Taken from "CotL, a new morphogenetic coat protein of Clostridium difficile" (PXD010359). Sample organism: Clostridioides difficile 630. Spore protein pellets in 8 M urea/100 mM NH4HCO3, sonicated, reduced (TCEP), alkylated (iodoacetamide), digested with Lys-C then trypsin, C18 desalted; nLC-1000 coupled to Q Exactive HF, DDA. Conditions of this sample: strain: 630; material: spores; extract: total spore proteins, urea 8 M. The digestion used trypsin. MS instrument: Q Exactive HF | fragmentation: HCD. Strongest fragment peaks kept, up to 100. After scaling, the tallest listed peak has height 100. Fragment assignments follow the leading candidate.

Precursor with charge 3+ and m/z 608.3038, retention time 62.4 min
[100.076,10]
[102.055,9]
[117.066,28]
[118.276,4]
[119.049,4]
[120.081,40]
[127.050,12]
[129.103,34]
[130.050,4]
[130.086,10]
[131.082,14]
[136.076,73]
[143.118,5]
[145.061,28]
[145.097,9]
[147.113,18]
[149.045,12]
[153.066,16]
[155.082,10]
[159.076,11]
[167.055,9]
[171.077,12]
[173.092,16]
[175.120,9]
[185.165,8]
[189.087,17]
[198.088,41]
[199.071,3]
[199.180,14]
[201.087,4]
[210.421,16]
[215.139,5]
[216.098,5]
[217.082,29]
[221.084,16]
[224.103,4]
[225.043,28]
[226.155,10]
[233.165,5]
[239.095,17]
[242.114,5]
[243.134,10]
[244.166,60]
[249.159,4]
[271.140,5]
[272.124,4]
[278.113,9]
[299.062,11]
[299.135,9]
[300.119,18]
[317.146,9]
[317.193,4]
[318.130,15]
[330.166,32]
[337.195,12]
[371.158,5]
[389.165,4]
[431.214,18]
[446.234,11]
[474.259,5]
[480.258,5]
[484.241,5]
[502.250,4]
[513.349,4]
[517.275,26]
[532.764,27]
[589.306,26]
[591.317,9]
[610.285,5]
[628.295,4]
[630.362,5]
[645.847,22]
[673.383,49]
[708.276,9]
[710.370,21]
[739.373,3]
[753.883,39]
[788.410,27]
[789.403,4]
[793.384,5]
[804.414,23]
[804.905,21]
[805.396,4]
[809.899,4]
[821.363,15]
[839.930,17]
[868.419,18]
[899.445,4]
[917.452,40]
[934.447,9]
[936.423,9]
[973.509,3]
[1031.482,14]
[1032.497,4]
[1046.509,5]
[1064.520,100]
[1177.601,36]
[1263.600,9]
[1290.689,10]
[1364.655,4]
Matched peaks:
102.055	imm(E)
117.066	a2
120.081	imm(F)
127.050	b2-H2O
129.103	y1-H2O
130.086	y1-NH3
131.082	int SA-CO
145.061	b2
145.097	int AT-CO
147.113	y1
155.082	int AT-H2O
159.076	int SA
171.077	int TS-H2O
173.092	int AT
189.087	int TS
198.088	b3-H2O
199.071	int SE-H2O
215.139	int EL-CO
216.098	b3
217.082	int SE
226.155	y2-H2O
243.134	int EL
244.166	y2
299.135	b4-H2O
300.119	int TSE-H2O
317.146	b4
318.130	int TSE
330.166	int SEL
337.195	y5(2+)
389.165	int ATSE
431.214	int TSEL
513.349	y4
532.764	y8(2+)
589.306	y9(2+)
628.295	b7-H2O
645.847	y10(2+)
673.383	y5
710.370	y11(2+)
753.883	y12(2+)
788.410	y6
804.414	y13(2+)
839.930	y14(2+)
899.445	y7-H2O
917.452	y7
1046.509	y8-H2O
1064.520	y8
1177.601	y9
1290.689	y10
Candidate sequences:
1. GSATSELIFEDC[+57.0215]RIPK | almost certain
Calculated monoisotopic mass: 1821.8931 Da; Precursor error: -1.9 ppm; Explained intensity: 66%; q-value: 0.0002; Source protein: Butyryl-CoA dehydrogenase (bcd2, Q18AQ1); Taxon: Clostridioides difficile; Order taken from the database: G1-S2, R13-I14